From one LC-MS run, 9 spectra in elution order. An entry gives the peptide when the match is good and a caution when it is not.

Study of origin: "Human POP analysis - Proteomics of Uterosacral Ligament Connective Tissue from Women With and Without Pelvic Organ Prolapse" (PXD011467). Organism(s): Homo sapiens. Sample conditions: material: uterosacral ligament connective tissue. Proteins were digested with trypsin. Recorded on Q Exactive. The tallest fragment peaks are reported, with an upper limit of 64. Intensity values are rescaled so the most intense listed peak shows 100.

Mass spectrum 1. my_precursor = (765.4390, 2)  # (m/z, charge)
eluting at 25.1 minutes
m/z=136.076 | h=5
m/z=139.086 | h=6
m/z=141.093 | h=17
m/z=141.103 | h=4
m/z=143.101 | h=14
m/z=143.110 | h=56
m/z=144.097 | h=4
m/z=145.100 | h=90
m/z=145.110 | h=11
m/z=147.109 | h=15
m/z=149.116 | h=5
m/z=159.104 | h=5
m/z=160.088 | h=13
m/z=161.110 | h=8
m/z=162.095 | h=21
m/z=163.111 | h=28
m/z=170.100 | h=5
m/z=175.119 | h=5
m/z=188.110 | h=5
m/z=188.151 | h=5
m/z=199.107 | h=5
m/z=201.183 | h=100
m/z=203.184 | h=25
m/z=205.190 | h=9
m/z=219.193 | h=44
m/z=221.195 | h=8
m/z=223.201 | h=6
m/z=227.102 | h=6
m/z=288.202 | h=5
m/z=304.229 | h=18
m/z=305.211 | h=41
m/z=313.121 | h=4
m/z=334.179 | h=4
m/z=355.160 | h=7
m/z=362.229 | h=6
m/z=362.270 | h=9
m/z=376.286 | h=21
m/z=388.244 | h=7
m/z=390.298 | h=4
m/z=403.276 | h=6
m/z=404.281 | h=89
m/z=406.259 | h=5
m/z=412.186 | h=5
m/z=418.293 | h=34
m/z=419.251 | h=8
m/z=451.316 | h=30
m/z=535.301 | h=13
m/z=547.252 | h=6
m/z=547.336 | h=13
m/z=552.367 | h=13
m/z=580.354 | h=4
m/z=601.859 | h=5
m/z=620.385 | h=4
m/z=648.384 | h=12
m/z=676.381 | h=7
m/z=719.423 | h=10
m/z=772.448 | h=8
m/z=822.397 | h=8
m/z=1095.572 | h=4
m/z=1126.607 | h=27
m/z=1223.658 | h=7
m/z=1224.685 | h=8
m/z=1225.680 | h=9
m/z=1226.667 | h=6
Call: [+304.2054]-VPEQGYTK[+304.2054] (prob. 0.55)
Interpreted peaks: Imm-Y at 136.076, cleaved tag at 305.211, a1 at 376.286, b1 at 404.281, y1 at 451.316, y2 at 552.367, y4 at 772.448, y7 at 1126.607

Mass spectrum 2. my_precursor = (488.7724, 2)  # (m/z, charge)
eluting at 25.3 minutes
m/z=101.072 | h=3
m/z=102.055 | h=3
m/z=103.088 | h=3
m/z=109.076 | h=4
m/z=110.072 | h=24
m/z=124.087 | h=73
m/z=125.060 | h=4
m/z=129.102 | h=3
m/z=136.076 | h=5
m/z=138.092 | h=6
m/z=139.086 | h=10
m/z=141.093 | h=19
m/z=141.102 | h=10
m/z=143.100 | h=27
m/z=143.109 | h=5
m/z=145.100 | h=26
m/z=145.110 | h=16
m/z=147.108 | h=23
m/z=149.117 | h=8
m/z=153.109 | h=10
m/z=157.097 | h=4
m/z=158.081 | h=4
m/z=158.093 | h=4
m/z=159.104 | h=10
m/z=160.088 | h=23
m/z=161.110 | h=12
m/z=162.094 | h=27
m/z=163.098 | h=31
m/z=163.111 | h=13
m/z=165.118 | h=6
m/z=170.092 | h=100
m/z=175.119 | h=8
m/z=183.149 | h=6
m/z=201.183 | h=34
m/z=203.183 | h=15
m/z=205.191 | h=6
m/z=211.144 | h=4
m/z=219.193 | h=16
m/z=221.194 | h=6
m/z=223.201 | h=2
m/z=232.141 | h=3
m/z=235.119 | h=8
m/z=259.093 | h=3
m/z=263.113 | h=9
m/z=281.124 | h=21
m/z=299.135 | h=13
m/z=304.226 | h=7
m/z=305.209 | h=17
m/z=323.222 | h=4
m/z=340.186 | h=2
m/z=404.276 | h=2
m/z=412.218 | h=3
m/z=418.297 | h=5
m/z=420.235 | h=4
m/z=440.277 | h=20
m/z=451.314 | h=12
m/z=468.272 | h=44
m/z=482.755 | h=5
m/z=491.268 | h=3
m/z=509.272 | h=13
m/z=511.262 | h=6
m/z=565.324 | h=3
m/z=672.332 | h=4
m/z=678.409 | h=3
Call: no confident match

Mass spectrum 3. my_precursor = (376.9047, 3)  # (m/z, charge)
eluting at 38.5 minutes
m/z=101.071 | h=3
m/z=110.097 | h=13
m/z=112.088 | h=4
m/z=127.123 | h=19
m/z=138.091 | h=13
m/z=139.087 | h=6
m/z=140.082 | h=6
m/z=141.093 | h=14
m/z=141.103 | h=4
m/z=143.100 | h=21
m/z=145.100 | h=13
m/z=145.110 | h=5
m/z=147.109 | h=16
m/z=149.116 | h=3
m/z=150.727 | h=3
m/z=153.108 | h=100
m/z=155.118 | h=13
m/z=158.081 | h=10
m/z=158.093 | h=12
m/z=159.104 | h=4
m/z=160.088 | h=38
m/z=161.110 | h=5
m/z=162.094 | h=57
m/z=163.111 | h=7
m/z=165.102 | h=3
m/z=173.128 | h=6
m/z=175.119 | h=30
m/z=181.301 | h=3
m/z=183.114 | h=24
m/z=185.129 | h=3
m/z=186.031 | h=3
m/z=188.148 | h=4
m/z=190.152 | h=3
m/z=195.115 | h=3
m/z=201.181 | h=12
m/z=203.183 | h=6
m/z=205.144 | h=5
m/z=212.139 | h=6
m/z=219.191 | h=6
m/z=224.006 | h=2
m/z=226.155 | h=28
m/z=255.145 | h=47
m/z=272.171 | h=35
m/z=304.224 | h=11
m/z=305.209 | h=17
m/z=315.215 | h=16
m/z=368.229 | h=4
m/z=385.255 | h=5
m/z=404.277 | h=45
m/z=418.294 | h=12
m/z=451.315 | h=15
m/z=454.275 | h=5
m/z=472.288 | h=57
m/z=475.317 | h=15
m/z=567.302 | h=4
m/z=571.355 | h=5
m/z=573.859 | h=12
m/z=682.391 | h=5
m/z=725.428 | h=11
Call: none found

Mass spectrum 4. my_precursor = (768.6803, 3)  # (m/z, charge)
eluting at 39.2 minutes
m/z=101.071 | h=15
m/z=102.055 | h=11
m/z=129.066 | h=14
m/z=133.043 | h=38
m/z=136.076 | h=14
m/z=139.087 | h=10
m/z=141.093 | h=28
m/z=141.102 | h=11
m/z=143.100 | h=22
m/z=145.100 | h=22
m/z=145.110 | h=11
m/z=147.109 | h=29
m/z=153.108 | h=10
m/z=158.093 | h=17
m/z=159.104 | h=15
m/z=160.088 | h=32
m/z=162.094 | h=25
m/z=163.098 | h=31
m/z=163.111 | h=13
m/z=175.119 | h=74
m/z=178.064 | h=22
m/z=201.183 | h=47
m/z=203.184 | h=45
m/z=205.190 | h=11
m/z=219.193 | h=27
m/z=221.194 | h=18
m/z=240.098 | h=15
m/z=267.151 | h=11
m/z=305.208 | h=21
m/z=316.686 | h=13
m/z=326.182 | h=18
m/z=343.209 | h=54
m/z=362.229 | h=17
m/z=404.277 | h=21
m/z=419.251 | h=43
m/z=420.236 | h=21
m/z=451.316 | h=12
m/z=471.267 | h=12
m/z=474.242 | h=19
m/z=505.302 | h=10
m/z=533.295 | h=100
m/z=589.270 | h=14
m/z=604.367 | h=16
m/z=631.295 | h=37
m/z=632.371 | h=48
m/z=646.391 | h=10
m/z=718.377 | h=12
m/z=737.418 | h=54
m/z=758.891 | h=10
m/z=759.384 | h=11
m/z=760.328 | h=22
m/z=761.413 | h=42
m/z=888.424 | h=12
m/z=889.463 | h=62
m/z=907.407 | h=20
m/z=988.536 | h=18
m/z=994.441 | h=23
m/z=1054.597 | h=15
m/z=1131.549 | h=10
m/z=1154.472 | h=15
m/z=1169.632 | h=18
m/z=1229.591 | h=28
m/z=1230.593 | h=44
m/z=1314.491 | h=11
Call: unidentified
Some peaks fit a peptide that may have been co-isolated: [+304.2054]-NNVEQVC[+57.0215]C[+57.0215]SFEC[+57.0215]QPAR (3+), giving y1 at 175.119, y3 at 343.209, y4 at 471.267, b2 at 533.295, y5 at 631.295, b3 at 632.371, b4 at 761.413, b5 at 889.463, y7 at 907.407, b6 at 988.536, y8 at 994.441, y9 at 1154.472

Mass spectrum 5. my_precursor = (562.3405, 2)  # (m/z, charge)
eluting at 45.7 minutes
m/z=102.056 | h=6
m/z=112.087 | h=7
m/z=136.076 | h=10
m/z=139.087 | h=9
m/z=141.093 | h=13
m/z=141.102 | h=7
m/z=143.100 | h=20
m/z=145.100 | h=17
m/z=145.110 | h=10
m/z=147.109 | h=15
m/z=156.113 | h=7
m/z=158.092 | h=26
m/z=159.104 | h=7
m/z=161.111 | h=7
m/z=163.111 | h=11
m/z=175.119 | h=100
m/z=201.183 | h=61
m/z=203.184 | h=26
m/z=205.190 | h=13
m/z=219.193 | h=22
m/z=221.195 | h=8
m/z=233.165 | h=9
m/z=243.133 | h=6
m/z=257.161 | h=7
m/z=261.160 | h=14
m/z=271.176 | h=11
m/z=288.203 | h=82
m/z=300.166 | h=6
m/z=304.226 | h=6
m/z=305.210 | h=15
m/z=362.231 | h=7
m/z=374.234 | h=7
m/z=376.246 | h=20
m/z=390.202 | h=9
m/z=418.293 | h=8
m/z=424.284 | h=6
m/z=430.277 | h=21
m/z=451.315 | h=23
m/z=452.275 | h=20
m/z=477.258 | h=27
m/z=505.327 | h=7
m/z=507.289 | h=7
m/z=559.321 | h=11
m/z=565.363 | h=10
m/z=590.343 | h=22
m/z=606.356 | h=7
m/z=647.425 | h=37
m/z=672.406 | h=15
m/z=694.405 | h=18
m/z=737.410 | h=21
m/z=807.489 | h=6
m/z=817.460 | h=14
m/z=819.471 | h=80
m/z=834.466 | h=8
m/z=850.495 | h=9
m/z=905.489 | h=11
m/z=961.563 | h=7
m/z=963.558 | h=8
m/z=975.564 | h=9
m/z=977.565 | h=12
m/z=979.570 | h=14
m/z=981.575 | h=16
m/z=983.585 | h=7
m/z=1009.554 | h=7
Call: [+304.2054]-GDIFLVR (prob. 0.75)
Interpreted peaks: Imm-R-NH3 at 112.087, y1-NH3 at 158.092, y1 at 175.119, y2-NH3 at 257.161, cleaved tag at 305.210, b1 at 362.231, b2 at 477.258, b3 at 590.343, y5 at 647.425, b4 at 737.410, b5 at 850.495

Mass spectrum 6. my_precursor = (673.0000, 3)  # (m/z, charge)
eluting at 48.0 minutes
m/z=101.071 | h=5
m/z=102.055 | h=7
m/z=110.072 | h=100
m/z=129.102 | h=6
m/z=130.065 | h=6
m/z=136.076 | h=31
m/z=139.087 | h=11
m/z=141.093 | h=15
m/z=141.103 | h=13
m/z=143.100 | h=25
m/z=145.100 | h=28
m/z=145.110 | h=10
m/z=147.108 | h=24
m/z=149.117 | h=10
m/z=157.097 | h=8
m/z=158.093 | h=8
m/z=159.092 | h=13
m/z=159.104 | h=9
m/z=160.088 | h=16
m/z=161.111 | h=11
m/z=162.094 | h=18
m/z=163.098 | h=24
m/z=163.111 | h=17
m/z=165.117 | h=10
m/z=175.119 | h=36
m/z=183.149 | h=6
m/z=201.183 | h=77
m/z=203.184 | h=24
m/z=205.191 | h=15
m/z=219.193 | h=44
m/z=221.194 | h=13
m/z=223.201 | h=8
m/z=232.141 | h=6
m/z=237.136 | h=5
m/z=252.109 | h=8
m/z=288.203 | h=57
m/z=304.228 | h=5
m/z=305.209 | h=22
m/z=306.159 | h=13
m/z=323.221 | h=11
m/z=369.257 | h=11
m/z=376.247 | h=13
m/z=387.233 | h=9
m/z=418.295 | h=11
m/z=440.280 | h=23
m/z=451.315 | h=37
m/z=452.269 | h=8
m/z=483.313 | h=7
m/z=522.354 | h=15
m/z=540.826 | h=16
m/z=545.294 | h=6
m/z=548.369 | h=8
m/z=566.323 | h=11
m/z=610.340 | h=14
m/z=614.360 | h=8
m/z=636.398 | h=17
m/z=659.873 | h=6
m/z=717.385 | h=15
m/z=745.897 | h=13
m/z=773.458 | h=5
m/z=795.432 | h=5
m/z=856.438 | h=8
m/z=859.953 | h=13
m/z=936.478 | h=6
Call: unassigned

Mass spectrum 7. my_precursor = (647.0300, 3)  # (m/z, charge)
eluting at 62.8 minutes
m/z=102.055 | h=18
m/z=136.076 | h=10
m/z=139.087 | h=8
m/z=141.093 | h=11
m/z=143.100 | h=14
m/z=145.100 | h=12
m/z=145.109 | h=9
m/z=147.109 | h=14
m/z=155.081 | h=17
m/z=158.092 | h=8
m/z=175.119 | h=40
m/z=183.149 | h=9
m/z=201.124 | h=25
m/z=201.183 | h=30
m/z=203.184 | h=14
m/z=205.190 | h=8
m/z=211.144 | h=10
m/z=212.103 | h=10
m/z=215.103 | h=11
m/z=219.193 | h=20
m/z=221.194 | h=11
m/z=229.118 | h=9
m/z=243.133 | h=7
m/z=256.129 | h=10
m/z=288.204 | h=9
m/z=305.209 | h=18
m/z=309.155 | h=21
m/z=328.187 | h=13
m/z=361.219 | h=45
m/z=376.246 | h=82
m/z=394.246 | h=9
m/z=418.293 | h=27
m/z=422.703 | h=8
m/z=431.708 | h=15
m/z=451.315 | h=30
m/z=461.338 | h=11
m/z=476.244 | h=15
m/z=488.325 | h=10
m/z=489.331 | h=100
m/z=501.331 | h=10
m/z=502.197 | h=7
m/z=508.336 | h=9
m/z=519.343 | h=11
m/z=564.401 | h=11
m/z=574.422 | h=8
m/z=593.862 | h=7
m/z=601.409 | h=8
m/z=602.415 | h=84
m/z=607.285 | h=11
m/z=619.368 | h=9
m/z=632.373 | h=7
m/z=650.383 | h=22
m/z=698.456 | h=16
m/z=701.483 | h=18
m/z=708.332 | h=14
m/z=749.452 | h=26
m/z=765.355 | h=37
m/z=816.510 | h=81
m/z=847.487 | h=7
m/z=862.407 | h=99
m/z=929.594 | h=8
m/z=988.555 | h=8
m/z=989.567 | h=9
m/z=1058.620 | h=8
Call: unidentified

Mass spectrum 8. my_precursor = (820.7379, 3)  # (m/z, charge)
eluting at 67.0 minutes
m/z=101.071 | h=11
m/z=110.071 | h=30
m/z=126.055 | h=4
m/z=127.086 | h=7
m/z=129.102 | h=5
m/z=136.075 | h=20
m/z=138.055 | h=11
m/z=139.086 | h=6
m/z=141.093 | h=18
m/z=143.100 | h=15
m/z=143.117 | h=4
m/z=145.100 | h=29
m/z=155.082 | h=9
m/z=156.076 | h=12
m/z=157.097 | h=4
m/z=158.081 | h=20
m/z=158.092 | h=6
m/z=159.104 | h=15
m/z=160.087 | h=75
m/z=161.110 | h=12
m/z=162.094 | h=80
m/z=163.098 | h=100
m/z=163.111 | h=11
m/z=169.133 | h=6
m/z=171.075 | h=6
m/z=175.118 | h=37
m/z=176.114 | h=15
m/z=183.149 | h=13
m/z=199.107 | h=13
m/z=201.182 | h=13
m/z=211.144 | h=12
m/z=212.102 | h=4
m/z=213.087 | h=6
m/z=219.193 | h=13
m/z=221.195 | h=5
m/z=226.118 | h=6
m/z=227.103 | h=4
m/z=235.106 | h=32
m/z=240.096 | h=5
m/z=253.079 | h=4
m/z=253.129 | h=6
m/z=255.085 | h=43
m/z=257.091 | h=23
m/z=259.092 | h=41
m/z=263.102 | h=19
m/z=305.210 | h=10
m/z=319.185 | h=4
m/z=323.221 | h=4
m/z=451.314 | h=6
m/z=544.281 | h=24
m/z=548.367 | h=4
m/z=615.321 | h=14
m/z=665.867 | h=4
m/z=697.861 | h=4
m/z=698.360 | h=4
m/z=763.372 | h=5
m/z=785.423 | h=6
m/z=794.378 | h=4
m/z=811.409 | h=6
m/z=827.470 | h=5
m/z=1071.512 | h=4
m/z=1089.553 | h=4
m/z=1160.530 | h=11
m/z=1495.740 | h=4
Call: unassigned

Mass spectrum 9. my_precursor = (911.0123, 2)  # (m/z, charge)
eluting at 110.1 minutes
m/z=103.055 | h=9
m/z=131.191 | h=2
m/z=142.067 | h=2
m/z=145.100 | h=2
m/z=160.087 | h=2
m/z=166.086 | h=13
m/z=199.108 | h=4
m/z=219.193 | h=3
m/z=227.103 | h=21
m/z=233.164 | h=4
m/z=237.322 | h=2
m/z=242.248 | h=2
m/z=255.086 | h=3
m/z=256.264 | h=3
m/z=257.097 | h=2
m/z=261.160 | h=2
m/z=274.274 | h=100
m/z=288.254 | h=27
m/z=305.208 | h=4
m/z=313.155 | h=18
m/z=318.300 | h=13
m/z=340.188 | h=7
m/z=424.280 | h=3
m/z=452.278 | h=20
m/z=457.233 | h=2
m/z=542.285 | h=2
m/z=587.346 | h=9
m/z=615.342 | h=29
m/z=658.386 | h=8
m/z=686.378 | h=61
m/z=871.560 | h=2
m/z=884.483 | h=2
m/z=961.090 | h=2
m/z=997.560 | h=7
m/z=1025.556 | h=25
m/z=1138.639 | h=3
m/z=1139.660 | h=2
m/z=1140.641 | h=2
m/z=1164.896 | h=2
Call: unidentified